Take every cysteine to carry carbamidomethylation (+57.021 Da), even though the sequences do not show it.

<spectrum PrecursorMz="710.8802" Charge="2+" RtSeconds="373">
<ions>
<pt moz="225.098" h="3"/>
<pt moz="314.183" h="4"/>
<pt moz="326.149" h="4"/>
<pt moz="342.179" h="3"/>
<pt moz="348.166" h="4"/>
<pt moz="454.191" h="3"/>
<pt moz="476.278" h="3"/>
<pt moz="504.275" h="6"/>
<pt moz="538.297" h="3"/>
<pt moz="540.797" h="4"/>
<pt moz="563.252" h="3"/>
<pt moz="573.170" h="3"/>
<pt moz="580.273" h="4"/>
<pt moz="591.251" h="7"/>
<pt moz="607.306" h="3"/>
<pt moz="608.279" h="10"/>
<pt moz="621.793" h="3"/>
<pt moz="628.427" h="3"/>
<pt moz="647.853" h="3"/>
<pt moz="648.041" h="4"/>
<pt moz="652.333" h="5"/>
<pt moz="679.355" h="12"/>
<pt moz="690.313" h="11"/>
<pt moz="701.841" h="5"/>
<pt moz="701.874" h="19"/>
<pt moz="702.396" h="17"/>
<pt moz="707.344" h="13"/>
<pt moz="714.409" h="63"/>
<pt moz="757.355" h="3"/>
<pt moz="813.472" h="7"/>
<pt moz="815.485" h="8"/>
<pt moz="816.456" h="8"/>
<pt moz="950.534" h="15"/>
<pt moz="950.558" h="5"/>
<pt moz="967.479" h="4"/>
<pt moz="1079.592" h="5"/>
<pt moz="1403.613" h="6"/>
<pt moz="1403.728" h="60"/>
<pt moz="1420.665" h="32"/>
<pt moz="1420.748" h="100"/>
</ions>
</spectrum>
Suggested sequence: QNVEHVPLTLDR
Confidence: high
Modifications: none | Calculated mass: 1419.7470 Da | Matched intensity: 56% | Backbone bonds with an ion: 5 of 11 | Neutral mass: 1419.746 Da
Peak identities: prec (1420.748); y6 (714.409); prec-18^2 (701.874); y8 (950.534); b6 (707.344); b6-17 (690.313); b5 (608.279); y7 (813.472); b5-17 (591.251); y4 (504.275); y9 (1079.592); a3 (314.183); b2-18 (225.098); b3 (342.179); b4-17 (454.191)

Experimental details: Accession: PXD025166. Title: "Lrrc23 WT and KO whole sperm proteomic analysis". Taxon: Mus musculus. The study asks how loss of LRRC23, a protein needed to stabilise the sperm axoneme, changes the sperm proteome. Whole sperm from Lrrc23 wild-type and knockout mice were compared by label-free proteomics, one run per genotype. Sperm lysed in 6 M urea, methanol-chloroform precipitation, Rapigest, DTT reduction, iodoacetamide alkylation, in-solution trypsin digestion, C18 tip cleanup; nanoLC C18 18-min gradient on timsTOF Pro, positive mode. Conditions of this sample: material: sperm; genotype: wild type; extract: urea lysate, trypsin digest. The digestion used trypsin. Run on timsTOF Pro.